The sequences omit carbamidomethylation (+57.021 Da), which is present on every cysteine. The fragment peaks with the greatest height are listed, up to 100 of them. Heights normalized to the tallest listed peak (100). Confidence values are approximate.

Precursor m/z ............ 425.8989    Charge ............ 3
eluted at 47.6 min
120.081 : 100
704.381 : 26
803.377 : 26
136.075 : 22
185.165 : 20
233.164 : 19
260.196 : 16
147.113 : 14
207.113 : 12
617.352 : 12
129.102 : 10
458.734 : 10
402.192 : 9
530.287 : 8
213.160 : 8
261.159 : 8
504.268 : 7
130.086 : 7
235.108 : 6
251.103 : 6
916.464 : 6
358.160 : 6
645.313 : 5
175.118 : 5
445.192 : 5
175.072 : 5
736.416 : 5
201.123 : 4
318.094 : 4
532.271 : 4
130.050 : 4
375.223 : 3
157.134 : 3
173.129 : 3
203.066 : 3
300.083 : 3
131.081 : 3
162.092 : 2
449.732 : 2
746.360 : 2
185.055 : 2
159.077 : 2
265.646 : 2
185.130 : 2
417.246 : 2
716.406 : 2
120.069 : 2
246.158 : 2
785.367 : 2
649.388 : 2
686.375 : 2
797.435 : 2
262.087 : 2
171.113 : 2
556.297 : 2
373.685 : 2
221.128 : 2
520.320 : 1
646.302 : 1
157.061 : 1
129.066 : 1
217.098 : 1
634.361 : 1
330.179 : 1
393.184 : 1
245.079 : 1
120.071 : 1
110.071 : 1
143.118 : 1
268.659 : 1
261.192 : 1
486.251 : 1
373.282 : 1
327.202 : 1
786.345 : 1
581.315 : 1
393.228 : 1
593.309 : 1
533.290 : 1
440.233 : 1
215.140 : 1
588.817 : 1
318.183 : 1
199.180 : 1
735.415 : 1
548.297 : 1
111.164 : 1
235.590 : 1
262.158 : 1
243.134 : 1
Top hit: VLFLGTDHFAR (confidence 99%)
Formula: C60H90N16O15
Monoisotopic mass: 1274.6772 Da
Intensity explained: 52%
Cleavages seen: 10 of 10
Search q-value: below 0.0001
Neutral mass: 1274.675 Da
Order not fixed by the main ion series: none
Explained peaks:
175.12 y1
246.16 y2
393.23 y3
530.29 y4
265.65 y4²⁺
645.31 y5
746.36 y6
373.69 y6²⁺
803.38 y7
402.19 y7²⁺
916.46 y8
458.73 y8²⁺
532.27 y9²⁺
588.82 y10²⁺
213.16 b2
785.37 y7-H2O
786.35 y7-NH3
393.18 y7-H2O²⁺
449.73 y8-H2O²⁺
185.17 a2
131.08 internal GT-CO
143.12 internal LG-CO
159.08 internal GT
171.11 internal LG
233.16 internal LF-CO
261.16 internal LF
318.18 internal FLG
110.07 imm H
120.08 imm F

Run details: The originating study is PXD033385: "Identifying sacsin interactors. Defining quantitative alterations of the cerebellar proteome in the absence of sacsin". Species listed for the study: Homo sapiens and Mus musculus. The sample: strain: C57BL/6; material: cerebellum; genotype: Sacs knockout; extract: whole tissue lysate (8 M urea); method: Orbitrap Exploris 480. For digestion, trypsin was used. Precursors were fragmented using HCD.